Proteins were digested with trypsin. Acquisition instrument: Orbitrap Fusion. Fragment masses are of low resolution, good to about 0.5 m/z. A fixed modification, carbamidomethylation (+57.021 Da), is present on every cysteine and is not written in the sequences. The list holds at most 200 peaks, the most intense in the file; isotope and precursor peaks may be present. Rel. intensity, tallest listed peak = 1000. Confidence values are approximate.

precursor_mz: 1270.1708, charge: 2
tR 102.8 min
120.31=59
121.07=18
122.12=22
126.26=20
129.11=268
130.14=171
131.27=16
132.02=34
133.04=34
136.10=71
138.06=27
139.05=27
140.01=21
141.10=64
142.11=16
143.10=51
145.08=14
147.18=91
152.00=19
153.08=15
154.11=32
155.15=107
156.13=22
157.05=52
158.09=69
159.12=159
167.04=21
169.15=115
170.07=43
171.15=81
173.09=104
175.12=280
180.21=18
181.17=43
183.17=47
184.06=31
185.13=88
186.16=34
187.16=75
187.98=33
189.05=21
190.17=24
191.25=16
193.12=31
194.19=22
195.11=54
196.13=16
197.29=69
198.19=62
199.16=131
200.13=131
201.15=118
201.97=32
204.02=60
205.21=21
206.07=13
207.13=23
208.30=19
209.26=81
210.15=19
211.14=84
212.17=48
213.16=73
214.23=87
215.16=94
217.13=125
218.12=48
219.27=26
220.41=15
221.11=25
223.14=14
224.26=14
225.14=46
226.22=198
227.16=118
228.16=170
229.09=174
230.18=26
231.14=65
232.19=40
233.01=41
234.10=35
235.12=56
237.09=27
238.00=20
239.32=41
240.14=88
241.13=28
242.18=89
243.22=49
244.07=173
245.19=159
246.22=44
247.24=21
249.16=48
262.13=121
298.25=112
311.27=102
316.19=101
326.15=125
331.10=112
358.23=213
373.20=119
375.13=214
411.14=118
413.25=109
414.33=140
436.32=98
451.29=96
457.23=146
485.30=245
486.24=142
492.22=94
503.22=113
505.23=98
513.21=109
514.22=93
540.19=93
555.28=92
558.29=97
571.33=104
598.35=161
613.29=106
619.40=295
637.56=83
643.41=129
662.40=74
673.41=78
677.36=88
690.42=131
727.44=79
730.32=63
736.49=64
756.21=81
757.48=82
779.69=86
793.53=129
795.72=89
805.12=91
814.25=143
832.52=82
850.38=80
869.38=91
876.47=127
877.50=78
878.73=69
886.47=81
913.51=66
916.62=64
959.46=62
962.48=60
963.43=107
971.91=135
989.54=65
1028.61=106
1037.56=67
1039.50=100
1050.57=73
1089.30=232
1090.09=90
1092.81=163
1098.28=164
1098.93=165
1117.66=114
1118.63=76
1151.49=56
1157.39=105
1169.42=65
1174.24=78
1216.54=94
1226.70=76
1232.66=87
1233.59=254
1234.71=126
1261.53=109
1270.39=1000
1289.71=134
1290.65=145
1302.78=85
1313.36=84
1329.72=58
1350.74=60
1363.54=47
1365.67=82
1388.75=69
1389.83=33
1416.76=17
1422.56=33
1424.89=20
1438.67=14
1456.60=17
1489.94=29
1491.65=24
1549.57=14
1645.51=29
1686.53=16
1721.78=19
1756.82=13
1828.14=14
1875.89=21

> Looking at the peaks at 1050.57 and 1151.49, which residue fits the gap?
Observed 100.92, residue mass 101.05, matched to threonine (T).

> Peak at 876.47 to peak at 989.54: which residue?
Spacing 113.07 -> leucine or isoleucine (L/I), residue mass 113.08.

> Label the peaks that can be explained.
120.31 [immonium F]; 157.05 [y1-H2O]; 158.09 [y1-NH3]; 159.12 [immonium W]; 175.12 [y1]; 199.16 [a2]; 209.26 [b2-H2O]; 485.30 [b4]; 598.35 [b5]; 619.40 [y5]; 673.41 [y6-NH3]; 690.42 [y6]; 814.25 [y14 2+]; 876.47 [y7]; 877.50 [y7 isotope]; 913.51 [b7]; 989.54 [y8]; 1050.57 [b8]; 1092.81 [y18 2+]; 1117.66 [y9]; 1118.63 [y9 isotope]; 1151.49 [b9]; 1157.39 [y19 2+]; 1232.66 [y10 or b10-H2O]; 1261.53 [p-H2O 2+]; 1289.71 [y11]; 1388.75 [y12]; 1389.83 [y12 isotope]; 1422.56 [b12]; 1489.94 [y13]

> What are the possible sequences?
* LIEELWEHTVGDKLWAPTFVR, confident